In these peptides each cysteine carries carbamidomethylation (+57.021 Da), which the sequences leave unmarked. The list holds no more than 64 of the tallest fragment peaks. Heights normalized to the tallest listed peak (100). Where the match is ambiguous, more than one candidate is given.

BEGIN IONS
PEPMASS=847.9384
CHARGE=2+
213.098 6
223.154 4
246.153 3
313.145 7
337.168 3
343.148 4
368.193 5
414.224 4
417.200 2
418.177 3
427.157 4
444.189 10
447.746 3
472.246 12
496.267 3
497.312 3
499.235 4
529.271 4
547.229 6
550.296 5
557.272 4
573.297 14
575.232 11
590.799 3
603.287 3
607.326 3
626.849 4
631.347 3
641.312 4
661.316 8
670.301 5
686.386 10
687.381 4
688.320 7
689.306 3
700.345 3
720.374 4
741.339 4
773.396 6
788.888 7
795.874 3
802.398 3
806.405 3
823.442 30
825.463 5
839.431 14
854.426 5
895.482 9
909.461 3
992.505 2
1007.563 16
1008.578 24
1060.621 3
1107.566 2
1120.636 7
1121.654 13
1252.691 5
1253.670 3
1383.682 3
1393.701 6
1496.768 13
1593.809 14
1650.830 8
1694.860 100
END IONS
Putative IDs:
- TPNMMLLAHLTPEAR - firm, 99%
Formula: C73H123N21O21S2; Theoretical neutral mass: 1693.8644 Da; Intensity explained: 59%; Backbone bonds with an ion: 12 of 14; Protein match: Golgi-associated RAB2 interactor protein 2 (Garin2, D3YV92); Residues: 82-96
Peaks accounted for: [(246.153, "y2"), (472.246, "y4"), (573.297, "y5"), (686.386, "y6"), (823.442, "y7"), (447.746, "y8^2+"), (1007.563, "y9"), (1120.636, "y10"), (1496.768, "y13"), (1593.809, "y14"), (313.145, "b3"), (444.189, "b4"), (575.232, "b5"), (688.320, "b6"), (806.405, "y7-NH3"), (788.888, "y14-NH3^2+"), (427.157, "b4-NH3"), (670.301, "b6-H2O"), (854.426, "b8-H2O"), (839.431, "precursor-NH3^2+"), (1694.860, "precursor")]

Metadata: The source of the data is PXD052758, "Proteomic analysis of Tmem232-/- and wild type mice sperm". The sample was taken from Mus musculus. Sample conditions: material: sperm from caudal epididymis; time: 8 weeks old; multiplexed genotypes: Tmem232 knockout and wild type. Proteins were cut into peptides with trypsin. MS instrument: timsTOF Pro. Processing: isotope clusters collapsed and converted to charge 1; other peaks left as measured.